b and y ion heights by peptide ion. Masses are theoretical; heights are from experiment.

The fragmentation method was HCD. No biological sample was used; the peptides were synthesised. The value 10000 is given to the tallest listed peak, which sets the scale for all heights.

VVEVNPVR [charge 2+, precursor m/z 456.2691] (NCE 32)
'175.119': 3401 y1; '199.144': 2000 b2; '328.187': 800 b3; '371.240': 1899 y3; '485.283': 1801 y4; '584.352': 2900 y5; '713.394': 10000 y6; '812.462': 1500 y7

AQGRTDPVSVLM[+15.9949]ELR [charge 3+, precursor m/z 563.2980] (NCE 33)
'175.119': 1899 y1; '200.103': 1300 b2; '282.644': 100 y4++; '288.203': 2200 y2; '315.154': 1400 b6++; '339.186': 2000 y5++; '363.680': 2400 b7++; '388.720': 200 y6++; '413.214': 900 b8++; '417.246': 1700 y3;
'432.236': 100 y7++; '456.730': 1200 b9++; '506.265': 300 b10++; '514.273': 300 b5; '530.297': 200 y9++; '562.807': 600 b11++; '564.281': 5400 y4; '629.300': 8701 b6; '677.365': 7402 y5; '726.353': 5098 b7;
'744.896': 1801 y13++; '776.433': 2300 y6; '808.925': 200 y14++; '825.421': 2700 b8; '863.466': 10000 y7; '912.453': 2100 b9; '962.534': 300 y8; '1011.522': 1500 b10; '1059.587': 400 y9

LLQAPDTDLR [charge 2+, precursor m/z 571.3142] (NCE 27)
'175.119': 200 y1; '227.175': 2300 b2; '288.203': 2000 y2; '355.234': 3301 b3; '358.682': 2900 y6++; '394.201': 100 y7++; '403.230': 200 y3; '426.271': 1400 b4; '458.230': 900 y8++; '504.278': 700 y4;
'514.772': 400 y9++; '619.305': 400 y5; '716.357': 10000 y6; '787.394': 5898 y7; '915.453': 4099 y8; '1028.537': 200 y9

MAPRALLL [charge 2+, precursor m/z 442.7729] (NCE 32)
'132.102': 2600 y1; '203.085': 1400 b2; '245.186': 900 y2; '264.142': 100 b5++; '320.684': 100 b6++; '341.734': 200 y6++; '456.239': 400 b4; '527.276': 900 b5; '585.408': 300 y5; '640.360': 3701 b6;
'682.461': 10000 y6; '753.498': 2600 y7

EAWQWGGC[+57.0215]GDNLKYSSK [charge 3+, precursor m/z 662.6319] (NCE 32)
'147.113': 1801 y1; '201.087': 1200 b2; '234.145': 2600 y2; '321.177': 3899 y3; '363.213': 100 y6++; '387.166': 1100 b3; '420.235': 300 y7++; '484.240': 4500 y4; '506.259': 1000 y9++; '515.225': 500 b4;
'586.274': 2100 y10++; '612.335': 2400 y5; '614.785': 2900 y11++; '643.296': 10000 y12++; '701.304': 300 b5; '725.419': 800 y6; '736.335': 7202 y13++; '800.365': 800 y14++; '839.462': 1300 y7; '893.404': 200 y15++;
'954.489': 700 y8; '1011.511': 2500 y9; '1171.541': 600 y10; '1228.563': 600 y11; '1285.584': 1899 y12; '1471.663': 500 y13

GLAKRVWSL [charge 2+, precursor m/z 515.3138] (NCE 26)
'132.102': 2900 y1; '171.113': 4199 b2; '219.134': 3401 y2; '242.150': 900 b3; '394.742': 1600 y6++; '405.213': 1000 y3; '406.250': 4900 b7++; '430.261': 10000 y7++; '449.767': 6499 b8++; '486.803': 1600 y8++;
'504.282': 200 y4; '526.346': 1200 b5; '625.414': 2100 b6; '660.383': 3101 y5; '788.478': 3601 y6; '811.494': 2900 b7; '859.515': 7700 y7; '898.526': 2200 b8

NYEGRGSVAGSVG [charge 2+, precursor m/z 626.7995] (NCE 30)
'175.108': 6602 y2; '262.140': 800 y3; '278.114': 3501 b2; '319.161': 800 y4; '390.198': 600 y5; '407.156': 1400 b3; '432.204': 800 b8++; '467.723': 1600 b9++; '496.233': 1100 b10++; '539.749': 1700 b11++;
'620.279': 800 b5; '764.332': 1200 b7; '846.443': 2200 y10; '863.401': 4600 b8; '934.438': 5000 b9; '975.485': 4800 y11; '991.459': 3501 b10; '1078.491': 10000 b11

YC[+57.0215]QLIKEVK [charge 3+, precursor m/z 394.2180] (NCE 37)
'147.113': 10000 y1; '246.181': 8701 y2; '252.163': 300 y4++; '308.705': 400 y5++; '324.101': 3999 b2; '365.247': 200 y6++; '375.224': 4099 y3; '452.160': 2500 b3; '503.319': 5698 y4; '509.292': 200 y8++;
'565.244': 500 b4; '616.403': 2500 y5; '729.487': 2000 y6; '857.545': 200 y7

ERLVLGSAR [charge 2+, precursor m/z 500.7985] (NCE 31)
'175.119': 2900 y1; '246.156': 200 y2; '286.151': 1400 b2; '333.188': 200 y3; '390.210': 2400 y4; '399.235': 200 b3; '436.277': 10000 y8++; '498.303': 900 b4; '503.294': 3799 y5; '602.362': 2100 y6;
'611.388': 900 b5; '668.409': 700 b6; '715.446': 4099 y7; '755.441': 1000 b7; '826.478': 1700 b8

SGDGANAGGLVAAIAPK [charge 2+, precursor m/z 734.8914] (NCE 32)
'145.061': 1700 b2; '147.113': 1400 y1; '244.166': 9399 y2; '260.088': 2200 b3; '315.203': 7998 y3; '317.109': 2000 b4; '388.146': 2600 b5; '428.287': 2100 y4; '484.300': 100 y11++; '499.324': 2300 y5;
'502.189': 1100 b6; '541.322': 400 y12++; '570.361': 3799 y6; '573.226': 2100 b7; '630.248': 200 b8; '669.429': 2900 y7; '687.269': 200 b9; '782.513': 900 y8; '800.353': 300 b10; '839.535': 2700 y9;
'896.556': 10000 y10; '899.422': 300 b11; '967.594': 4800 y11; '970.459': 300 b12; '1041.496': 300 b13; '1081.636': 4199 y12; '1152.674': 500 y13; '1154.580': 100 b14; '1209.695': 300 y14

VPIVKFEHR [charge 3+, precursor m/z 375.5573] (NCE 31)
'175.119': 3601 y1; '197.128': 500 b2; '294.648': 300 y4++; '310.213': 900 b3; '312.178': 4900 y2; '358.696': 4399 y5++; '408.230': 4399 y6++; '441.220': 2300 y3; '464.772': 3000 y7++; '513.298': 1500 y8++;
'588.289': 10000 y4; '716.384': 7798 y5; '815.452': 6602 y6; '928.536': 1200 y7

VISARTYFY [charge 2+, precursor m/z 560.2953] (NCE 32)
'182.081': 1000 y1; '213.160': 1000 b2; '329.150': 600 y2; '527.330': 100 b5; '628.378': 200 b6; '749.362': 200 y5; '791.441': 900 b7; '820.399': 500 y6; '907.431': 10000 y7; '938.509': 700 b8;
'1020.515': 1000 y8

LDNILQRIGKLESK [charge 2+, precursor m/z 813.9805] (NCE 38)
'147.113': 3301 y1; '229.118': 4700 b2; '234.145': 7300 y2; '343.161': 10000 b3; '363.187': 1801 y3; '456.245': 2400 b4; '476.271': 1801 y4; '569.329': 500 b5; '576.348': 200 b10++; '586.362': 700 y10++;
'604.366': 500 y5; '632.890': 800 b11++; '642.904': 200 y11++; '661.388': 1300 y6; '697.412': 1100 b12++; '699.925': 1600 y12++; '740.928': 300 b13++; '757.438': 1000 y13++; '774.472': 700 y7; '853.489': 2200 b7;
'930.573': 1899 y8; '966.573': 600 b8; '1023.595': 1300 b9; '1058.632': 2400 y9; '1151.690': 2800 b10; '1171.716': 4299 y10; '1264.774': 500 b11; '1284.800': 600 y11; '1393.816': 1200 b12; '1398.843': 700 y12